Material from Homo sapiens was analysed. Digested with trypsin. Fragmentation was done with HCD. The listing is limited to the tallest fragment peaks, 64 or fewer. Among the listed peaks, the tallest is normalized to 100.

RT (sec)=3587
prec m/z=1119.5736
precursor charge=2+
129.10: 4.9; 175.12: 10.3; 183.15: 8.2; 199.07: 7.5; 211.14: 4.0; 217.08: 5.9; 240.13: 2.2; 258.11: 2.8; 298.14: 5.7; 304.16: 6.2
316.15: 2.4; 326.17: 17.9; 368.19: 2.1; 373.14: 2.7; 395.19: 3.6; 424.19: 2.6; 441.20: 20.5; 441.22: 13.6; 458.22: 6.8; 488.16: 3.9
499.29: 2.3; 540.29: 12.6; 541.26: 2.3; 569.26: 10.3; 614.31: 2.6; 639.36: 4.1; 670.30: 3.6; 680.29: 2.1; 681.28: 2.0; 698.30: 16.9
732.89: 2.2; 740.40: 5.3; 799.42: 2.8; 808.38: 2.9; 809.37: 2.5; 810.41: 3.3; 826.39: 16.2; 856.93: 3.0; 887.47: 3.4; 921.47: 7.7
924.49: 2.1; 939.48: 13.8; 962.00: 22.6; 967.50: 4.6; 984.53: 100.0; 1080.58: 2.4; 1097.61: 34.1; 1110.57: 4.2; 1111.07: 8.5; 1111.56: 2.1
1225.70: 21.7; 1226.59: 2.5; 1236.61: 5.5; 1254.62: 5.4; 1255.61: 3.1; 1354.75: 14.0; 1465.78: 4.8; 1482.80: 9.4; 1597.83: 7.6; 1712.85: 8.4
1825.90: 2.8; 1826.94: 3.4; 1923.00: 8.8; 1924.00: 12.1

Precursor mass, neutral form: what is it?
It is 2237.133 Da, since (m/z − 1.00728) × 2 gives that value.

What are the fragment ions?
y1 +R = 175.12, y2 +E = 304.16, y3 +H = 441.22, y4 +V = 540.29, y5 +V = 639.36, y6 +T = 740.40, y7 +F = 887.47, y8 +P = 984.53, y9 +L = 1097.61, y10 +K = 1225.70, y11 +E = 1354.75, y12 +Q = 1482.80, y13 +D = 1597.83, y13^2 = 799.42, y14 +D = 1712.85, y14^2 = 856.93, y16 +PL = 1923.00, y16^2 = 962.00, b2 +ES = 217.08, b3 +V = 316.15, b11 = 1254.62, y3-NH3 = 424.19, y8-NH3 = 967.50, y9-NH3 = 1080.58, y12-NH3 = 1465.78, y12-H2O^2 = 732.89, b2-H2O = 199.07, b3-H2O = 298.14, b4-H2O = 395.19, b11-H2O = 1236.61, p-H2O^2 = 1110.57, int(PL-CO) = 183.15, int(PL) = 211.14, int(QE) = 258.11, int(PLD) = 326.17, int(DQE) = 373.14, int(PLDD) = 441.20, int(DDQE) = 488.16, int(QEKL) = 499.29, int(PLDDQ) = 569.26, int(PLDDQE) = 698.30, p-H2O^2 M+1 = 1111.07, y16 M+1 = 1924.00

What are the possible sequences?
ESVPLDDQEKLPFTVVHER (0.99)

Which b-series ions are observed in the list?
b2, b3 and b11.

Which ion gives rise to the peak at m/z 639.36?
m/z 639.36 is identified as y5, representing the last 5 residues (VVHER), charge 1+.